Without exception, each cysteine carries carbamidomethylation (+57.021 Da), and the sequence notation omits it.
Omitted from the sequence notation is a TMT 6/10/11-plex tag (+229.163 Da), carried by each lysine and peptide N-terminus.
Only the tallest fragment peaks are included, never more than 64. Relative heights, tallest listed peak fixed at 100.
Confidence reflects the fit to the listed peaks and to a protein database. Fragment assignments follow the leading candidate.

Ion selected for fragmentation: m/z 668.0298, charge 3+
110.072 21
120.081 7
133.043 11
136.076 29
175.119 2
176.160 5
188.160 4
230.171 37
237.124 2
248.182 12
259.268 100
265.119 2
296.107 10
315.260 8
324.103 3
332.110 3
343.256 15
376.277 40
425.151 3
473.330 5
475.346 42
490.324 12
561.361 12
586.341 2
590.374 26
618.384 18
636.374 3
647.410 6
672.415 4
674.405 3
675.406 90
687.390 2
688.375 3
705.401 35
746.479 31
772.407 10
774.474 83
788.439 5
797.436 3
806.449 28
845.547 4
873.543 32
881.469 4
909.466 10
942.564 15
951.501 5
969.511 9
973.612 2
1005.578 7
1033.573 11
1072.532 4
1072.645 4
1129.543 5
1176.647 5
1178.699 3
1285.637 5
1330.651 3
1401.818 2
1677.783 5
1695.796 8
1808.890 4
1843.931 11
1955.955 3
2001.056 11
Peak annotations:
| m/z | ion |
|---|---|
| 376.277 | y1+ |
| 475.346 | y2+ |
| 590.374 | y3+ |
| 705.401 | y4+ |
| 806.449 | y5+ |
| 969.511 | y6+ |
| 1129.543 | y7+ |
| 343.256 | b1+ |
| 490.324 | b2+ |
| 561.361 | b3+ |
| 618.384 | b4+ |
| 675.406 | b5+ |
| 774.474 | b6+ |
| 873.543 | b7+ |
| 1033.573 | b8+ |
| 687.390 | y4-H2O+ |
| 688.375 | y4-NH3+ |
| 788.439 | y5-H2O+ |
| 951.501 | y6-H2O+ |
| 315.260 | a1+ |
| 647.410 | a5+ |
| 746.479 | a6+ |
| 845.547 | a7+ |
| 1005.578 | a8+ |
| 237.124 | internal YT-CO |
| 265.119 | internal YT |
| 296.107 | internal CY-CO |
| 324.103 | internal CY |
| 332.110 | internal TN(+0.98)D |
| 425.151 | internal CYT |
| 120.081 | imm F |
| 133.043 | imm C(cam) |
| 136.076 | imm Y |
| 230.171 | cleaved tag |
Leading candidate: LFAGGVVCYTN(+0.98)DVK
Chance of being right: 0.99
Other candidates: none
Modified residues: deamidation on N11
Elemental formula: C85[13C]8H146N18[15N]2O26S
Monoisotopic mass: 2001.0647 Da
Error: +1.4 ppm
Matched intensity: 70%
Cleavages seen: 13 of 13
Source protein: Putative competence-damage inducible protein (cinA, P46323)

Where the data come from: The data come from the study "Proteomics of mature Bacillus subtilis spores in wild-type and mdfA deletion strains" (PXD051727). Sample origin: Bacillus subtilis PY79. Sample conditions: strain: PY79; material: mature spores; extract: high pH reversed-phase peptide fraction; fraction: 5. The protease used was trypsin. Which instrument? Orbitrap Fusion.